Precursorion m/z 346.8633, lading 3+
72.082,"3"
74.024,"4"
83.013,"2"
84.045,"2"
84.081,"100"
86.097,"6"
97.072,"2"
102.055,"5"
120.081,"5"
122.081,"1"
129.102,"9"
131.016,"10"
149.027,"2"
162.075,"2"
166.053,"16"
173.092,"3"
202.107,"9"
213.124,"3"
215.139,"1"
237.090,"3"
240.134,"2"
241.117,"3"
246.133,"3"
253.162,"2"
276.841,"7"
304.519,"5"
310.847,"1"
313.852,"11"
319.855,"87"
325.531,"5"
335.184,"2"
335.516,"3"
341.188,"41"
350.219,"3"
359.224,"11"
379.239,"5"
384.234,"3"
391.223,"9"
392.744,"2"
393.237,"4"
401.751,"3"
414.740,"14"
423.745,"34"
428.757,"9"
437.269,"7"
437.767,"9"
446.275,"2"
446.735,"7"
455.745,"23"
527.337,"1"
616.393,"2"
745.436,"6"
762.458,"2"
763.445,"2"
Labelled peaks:
mz,ion
84.08,K-NH3 immonium
341.19,precursor-NH3+++
423.75,y7-CH4SO++
455.75,y7++
166.05,y1+
359.22,y6-CH4SO++
391.22,y6++
428.76,b7-NH3++
437.27,b7++
446.74,y7-H2O++
86.10,L/I immonium
102.06,E immonium
120.08,F immonium
325.53,precursor-CH4SO+++
393.24,b6-NH3++
401.75,b6++
241.12,b2-NH3+
173.09,y2-CH4SO+
237.09,y2+
84.05,E-H2O immonium
392.74,b6-H2O++
240.13,b2-H2O+
Leading candidate: KEIRKFAM(+15.99) (firm, 99%)
Modified residues: oxidation on M8 | Calculated mass: 1037.5692 Da | Bonds covered: 4 of 7 | Source protein: Large ribosomal subunit protein eL31 (RPL31, P62899) | Residues: 47-54 | Protein's organism: Homo sapiens | Order not fixed by the main ion series: I3-F6

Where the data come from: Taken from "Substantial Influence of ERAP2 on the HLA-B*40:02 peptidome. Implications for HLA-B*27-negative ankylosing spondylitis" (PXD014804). The sample derives from Homo sapiens. Conditions of this sample: strain: HMy2.C1R transfected with HLA-B*40:02; material: B lymphoblastoid cells; extract: HLA class I-bound peptides (W6/32 immunoaffinity, acid elution). The peptides were not produced by a protease digestion step. These are HCD spectra acquired on Q Exactive.